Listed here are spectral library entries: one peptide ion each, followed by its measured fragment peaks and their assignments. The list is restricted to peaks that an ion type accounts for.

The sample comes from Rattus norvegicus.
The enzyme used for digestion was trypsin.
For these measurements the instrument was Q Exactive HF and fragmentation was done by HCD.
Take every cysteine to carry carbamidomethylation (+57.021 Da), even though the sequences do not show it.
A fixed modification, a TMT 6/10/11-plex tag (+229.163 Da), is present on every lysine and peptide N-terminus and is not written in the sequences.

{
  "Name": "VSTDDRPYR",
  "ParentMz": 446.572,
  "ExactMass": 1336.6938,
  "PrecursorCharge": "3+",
  "mz": [112.088, 136.076, 158.092, 175.119, 230.171, 296.172, 329.239, 353.685, 435.237, 505.247, 517.321, 632.355, 747.377],
  "intensity": [22.51, 7.47, 24.22, 100.00, 78.27, 31.03, 7.13, 72.87, 18.61, 7.03, 6.84, 34.45, 6.35],
  "assignment": ["imm R-NH3", "imm Y", "y1-NH3+", "y1+", "intact tag", "y4++", "b1+", "y5++", "y3+", "y8++", "b3+", "b4+", "b5+"]
}
Confidence: 0.98

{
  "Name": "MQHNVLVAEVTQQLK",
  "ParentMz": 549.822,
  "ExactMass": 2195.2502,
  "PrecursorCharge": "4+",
  "mz": [101.072, 102.056, 104.053, 110.072, 171.113, 183.114, 201.088, 201.124, 212.104, 230.114, 230.171, 257.124, 300.156, 313.669, 370.690, 376.276, 420.224, 476.766, 489.273, 489.360, 526.300, 561.819, 600.393, 617.421, 717.399, 728.455, 740.375, 745.476, 952.529],
  "intensity": [23.45, 14.72, 11.88, 15.65, 3.91, 5.00, 5.26, 3.99, 4.43, 9.91, 29.93, 3.09, 3.80, 4.94, 36.52, 100.00, 67.97, 59.52, 4.46, 56.93, 40.99, 33.74, 11.71, 31.96, 3.49, 9.01, 3.70, 6.99, 6.65],
  "assignment": ["imm Q", "imm E", "imm M", "imm H", "internal VA", "internal VT-H2O", "internal AE", "internal VT", "internal TQ-H2O", "internal TQ", "intact tag", "internal QQ", "internal VAE", "b3++", "b4++", "y1+", "b5++", "b6++", "b2+", "y2+", "b7++", "b8++", "y3-NH3+", "y3+", "b11-H2O++", "y4-NH3+", "b4+", "y4+", "b6+"]
}
Confidence: 0.99